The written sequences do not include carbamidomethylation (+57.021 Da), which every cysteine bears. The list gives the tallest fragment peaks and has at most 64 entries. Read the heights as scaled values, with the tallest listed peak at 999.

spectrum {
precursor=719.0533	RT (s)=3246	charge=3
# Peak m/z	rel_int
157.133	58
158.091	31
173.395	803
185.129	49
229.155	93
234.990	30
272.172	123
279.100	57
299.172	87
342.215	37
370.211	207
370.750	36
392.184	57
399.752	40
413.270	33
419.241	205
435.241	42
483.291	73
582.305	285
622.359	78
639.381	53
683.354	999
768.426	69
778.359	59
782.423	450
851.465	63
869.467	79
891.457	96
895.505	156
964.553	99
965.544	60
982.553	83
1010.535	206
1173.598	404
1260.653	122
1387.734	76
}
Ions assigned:
683.354,y5
782.423,y6
1173.598,y9
582.305,y4
370.211,b4
1010.535,y8
419.241,y3
895.505,y7
272.172,y2
1260.653,b12
964.553,b10-H2O
299.172,b3
982.553,b10
869.467,b9
622.359,b7-NH3
1387.734,y11
483.291,b5
768.426,b8
851.465,b9-H2O
965.544,b10-NH3
157.133,a2
279.100,int YD
392.184,int IYD
639.381,b7
185.129,b2
342.215,a4
158.091,y1-NH3
Best candidate: ALNALGVETIYDLVTYFPR, very strong
Mods: none
Elemental formula: C101H155N23O29
Matched intensity: 78%
Cleavages seen: 15 of 18
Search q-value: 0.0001
Protein match: ATP-dependent DNA helicase RecG (recG, A0A0D8FYG0)
Location: 28-46
Species: Ferrimicrobium acidiphilum
Precursor neutral mass: 2154.138 Da
Order not shown by the fragments: A1-L2, G6-V7, P18-R19

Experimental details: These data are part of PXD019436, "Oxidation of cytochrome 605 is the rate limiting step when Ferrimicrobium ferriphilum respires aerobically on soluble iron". Source organism: Ferrimicrobium acidiphilum DSM 19497. Sample details: run type: fraction series; strain: DSM 19497; material: cells; fraction: basic reverse phase fraction 06. The peptides come from proteins digested with trypsin. Acquired on Orbitrap Fusion with HCD.